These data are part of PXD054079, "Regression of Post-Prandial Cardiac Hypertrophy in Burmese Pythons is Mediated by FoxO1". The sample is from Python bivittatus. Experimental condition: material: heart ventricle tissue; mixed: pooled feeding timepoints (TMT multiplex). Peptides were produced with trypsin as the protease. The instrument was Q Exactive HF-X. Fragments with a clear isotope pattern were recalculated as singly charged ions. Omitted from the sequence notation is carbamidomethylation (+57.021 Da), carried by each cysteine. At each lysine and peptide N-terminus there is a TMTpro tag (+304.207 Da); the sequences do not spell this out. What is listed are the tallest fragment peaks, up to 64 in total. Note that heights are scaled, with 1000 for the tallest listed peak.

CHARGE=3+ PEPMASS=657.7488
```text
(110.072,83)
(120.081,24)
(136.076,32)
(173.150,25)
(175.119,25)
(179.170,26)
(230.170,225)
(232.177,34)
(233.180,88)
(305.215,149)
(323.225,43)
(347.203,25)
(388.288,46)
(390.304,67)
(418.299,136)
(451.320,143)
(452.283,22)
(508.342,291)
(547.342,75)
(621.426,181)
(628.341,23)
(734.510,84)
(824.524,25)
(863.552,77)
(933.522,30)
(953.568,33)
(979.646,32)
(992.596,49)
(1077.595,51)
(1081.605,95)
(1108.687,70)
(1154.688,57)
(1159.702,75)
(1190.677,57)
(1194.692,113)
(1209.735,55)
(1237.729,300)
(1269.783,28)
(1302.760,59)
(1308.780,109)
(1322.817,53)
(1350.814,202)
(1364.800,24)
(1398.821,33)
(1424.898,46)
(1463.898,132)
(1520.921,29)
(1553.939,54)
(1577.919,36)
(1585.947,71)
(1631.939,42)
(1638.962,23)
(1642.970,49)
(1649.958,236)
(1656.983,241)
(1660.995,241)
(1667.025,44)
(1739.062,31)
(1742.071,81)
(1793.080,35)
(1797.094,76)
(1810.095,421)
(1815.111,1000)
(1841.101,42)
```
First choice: IEKEEIIGK
Confidence in the match: very strong
Error: +0.6 ppm
Share of listed intensity explained: 35%
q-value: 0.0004
Protein match: Xin actin-binding repeat-containing protein 2 (XIRP2, A0A9F2R0K0)
Taxon: Python bivittatus
Neutral mass: 1970.225 Da
Order not shown by the fragments: none
Peak identities: b5 (1237.73), y2 (508.34), b6 (1350.81), y3 (621.43), whole tag (305.22), y1 (451.32), b1 (418.30), b7 (1463.90), y4 (734.51), y5 (863.55), b2 (547.34), b4 (1108.69), a1 (390.30), a5 (1209.74), y8 (1553.94), a6 (1322.82), y6 (992.60), y7 (1424.90), b3 (979.65), b8 (1520.92)